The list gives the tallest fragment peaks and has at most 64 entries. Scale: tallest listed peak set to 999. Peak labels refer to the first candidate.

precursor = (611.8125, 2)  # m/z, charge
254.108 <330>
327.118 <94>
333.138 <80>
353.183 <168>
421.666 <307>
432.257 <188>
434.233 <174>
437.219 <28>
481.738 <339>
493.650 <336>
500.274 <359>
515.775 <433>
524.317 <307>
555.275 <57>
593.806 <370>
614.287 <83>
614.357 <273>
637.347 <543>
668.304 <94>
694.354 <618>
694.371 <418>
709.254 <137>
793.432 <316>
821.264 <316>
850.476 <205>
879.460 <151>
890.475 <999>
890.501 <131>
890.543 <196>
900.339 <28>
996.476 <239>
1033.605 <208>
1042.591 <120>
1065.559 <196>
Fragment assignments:
ion	m/z
b4	333.138
y3-NH3	434.233
y4	637.347
y5	694.371
y6	793.432
y7	890.501
First choice: ASSSPVGWYIR, probability 90%
PTMs: none
Chemical formula: C56H83N15O16
Precursor error: -3.1 ppm
Backbone bonds with an ion: 4 of 10
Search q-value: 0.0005
Order not shown by the fragments: A1-S4, W8-R11

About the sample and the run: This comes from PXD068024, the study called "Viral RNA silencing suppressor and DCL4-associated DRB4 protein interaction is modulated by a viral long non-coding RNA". Organism: Nicotiana benthamiana. Sample conditions: material: leaf; treatment: TurboID-EYFP-p14 (bait); extract: streptavidin enrichment of biotinylated proteins; dose: 200 µM biotin; time: 40 h post-infiltration plus 6 h biotin; method: timsTOF Pro 2, DDA. Protein digestion was performed with trypsin.